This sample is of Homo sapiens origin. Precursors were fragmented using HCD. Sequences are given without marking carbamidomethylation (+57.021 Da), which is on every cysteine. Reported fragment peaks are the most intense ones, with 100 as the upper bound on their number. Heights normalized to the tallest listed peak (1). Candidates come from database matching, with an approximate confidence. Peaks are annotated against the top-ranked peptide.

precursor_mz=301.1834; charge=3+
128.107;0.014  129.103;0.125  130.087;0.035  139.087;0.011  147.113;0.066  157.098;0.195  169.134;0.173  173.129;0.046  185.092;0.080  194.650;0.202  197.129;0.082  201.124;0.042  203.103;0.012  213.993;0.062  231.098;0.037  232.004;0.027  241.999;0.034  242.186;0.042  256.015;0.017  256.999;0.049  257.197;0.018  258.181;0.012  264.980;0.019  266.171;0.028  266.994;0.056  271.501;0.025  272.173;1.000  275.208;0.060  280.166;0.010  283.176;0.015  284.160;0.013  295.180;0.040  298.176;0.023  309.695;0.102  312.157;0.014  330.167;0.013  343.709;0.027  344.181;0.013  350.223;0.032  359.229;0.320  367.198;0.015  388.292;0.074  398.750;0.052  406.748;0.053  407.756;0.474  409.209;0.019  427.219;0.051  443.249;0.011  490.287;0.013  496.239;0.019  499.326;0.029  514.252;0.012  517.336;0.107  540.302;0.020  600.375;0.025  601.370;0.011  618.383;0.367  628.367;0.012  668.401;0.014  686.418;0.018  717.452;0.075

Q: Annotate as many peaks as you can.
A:
147.113,y1
275.208,y2
388.292,y3
194.650,y3^2
517.336,y4
618.383,y5
309.695,y5^2
717.452,y6
359.229,y6^2
407.756,y7^2
272.173,y7^3
185.092,b2
284.160,b3
514.252,b5
129.103,y1-H2O
130.087,y1-NH3
257.197,y2-H2O
258.181,y2-NH3
499.326,y4-H2O
600.375,y5-H2O
350.223,y6-H2O^2
398.750,y7-H2O^2
367.198,b4-H2O
496.239,b5-H2O
157.098,a2
295.180,parent-H2O^3
169.134,internal-PV-CO
173.129,internal-VT-CO
197.129,internal-PV
201.124,internal-VT
203.103,internal-TE-CO
231.098,internal-TE
242.186,internal-LK
280.166,internal-PVT-H2O
298.176,internal-PVT
312.157,internal-VTE-H2O
330.167,internal-VTE
344.181,internal-TEL
427.219,internal-PVTE
443.249,internal-VTEL
540.302,internal-PVTEL
668.401,internal-PVTELK

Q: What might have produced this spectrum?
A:
1) SPVTELKK | firm